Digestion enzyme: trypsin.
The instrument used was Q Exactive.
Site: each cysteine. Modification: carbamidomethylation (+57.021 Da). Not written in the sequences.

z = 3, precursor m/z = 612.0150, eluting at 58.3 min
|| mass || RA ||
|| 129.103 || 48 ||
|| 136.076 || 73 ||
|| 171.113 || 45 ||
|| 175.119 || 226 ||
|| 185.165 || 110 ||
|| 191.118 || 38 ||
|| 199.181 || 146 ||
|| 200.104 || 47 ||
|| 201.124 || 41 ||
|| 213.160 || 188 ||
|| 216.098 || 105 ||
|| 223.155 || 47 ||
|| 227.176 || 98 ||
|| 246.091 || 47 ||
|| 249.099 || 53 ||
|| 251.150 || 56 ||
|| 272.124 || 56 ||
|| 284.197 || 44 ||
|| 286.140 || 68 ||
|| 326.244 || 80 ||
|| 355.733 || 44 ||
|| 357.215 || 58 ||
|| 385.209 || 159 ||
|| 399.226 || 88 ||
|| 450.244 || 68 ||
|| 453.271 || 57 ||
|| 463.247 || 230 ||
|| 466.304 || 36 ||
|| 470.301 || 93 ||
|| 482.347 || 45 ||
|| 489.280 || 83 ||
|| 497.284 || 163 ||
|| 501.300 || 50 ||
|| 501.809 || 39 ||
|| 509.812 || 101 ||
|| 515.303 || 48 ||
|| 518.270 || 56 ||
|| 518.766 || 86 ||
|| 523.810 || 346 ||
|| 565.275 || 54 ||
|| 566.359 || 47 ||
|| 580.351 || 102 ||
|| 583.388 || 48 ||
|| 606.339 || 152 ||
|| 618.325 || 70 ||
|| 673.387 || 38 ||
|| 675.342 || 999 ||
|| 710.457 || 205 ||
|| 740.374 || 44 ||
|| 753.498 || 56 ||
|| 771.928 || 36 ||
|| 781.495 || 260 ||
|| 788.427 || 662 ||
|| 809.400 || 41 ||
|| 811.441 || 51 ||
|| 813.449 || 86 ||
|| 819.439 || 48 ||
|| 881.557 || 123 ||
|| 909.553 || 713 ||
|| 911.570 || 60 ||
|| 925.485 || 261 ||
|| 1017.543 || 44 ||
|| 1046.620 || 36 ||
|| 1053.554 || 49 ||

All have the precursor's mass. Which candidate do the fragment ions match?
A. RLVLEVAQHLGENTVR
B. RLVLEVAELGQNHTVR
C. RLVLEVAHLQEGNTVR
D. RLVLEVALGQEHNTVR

A

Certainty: 99%
Interpreted peaks: y6 (675.34); b8 (909.55); y7 (788.43); b9^2+ (523.81); y8 (925.49); b7 (781.50); y8^2+ (463.25); y1 (175.12); b6 (710.46); internal-LV (213.16); precursor-NH3^3+ (606.34); a8 (881.56); internal-LV-CO (185.17); internal-NT (216.10); b10^2+ (580.35); y9-NH3^2+ (518.77); y4 (489.28); internal-LVL (326.24); y5 (618.33); internal-AQHL (450.24); internal-HL (251.15); y9-H2O^2+ (518.27); a7 (753.50); y9 (1053.55); internal-AQ (200.10); internal-HL-CO (223.16); internal-VA (171.11); b4 (482.35); b6^2+ (355.73); internal-TV (201.12); b12^2+ (673.39); b9 (1046.62); b14-H2O^2+ (771.93)